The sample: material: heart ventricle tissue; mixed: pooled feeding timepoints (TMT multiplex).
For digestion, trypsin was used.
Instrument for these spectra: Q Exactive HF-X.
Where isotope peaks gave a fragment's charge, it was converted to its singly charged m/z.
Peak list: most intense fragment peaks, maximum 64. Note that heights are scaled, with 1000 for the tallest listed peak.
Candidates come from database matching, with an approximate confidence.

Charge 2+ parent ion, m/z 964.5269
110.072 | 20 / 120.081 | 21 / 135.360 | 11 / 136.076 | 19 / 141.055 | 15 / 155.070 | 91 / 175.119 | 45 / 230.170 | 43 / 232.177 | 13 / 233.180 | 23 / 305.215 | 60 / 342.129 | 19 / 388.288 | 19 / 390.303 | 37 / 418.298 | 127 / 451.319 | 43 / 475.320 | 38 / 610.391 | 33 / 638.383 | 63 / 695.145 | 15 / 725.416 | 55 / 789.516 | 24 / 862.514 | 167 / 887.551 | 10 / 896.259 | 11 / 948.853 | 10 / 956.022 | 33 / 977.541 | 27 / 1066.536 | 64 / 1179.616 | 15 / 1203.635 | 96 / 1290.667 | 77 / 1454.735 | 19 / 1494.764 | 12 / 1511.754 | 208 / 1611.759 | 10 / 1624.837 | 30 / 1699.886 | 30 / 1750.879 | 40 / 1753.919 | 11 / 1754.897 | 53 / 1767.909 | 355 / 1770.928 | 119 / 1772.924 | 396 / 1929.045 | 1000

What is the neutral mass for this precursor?
First m/z − 1.00728, then × 2: 1927.039 Da.

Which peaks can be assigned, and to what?
y1 (175.119), y7 (862.514), y8 (977.541), y10 (1203.635), y11 (1290.667), b1 (418.298), b2 (475.320), b3 (638.383), b4 (725.416), b7 (1066.536), b8 (1179.616), b13 (1753.919), a1 (390.303), a3 (610.391), internal PED (342.129), immonium F (120.081), immonium Y (136.076), tag ion (305.215)

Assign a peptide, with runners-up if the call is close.
[TMTpro]-LGYSPEDIISNIFR
Est. probability: 99%

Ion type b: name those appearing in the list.
b1, b2, b3, b4, b7, b8 and b13.

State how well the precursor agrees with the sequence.
The calculated value is m/z 964.5261, and the resulting error is +0.9 ppm.

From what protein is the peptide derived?
Replication factor C subunit 2 (RFC2, A0A9F2NP84), residues 289 to 302.

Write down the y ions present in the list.
y1, y7, y8, y10 and y11.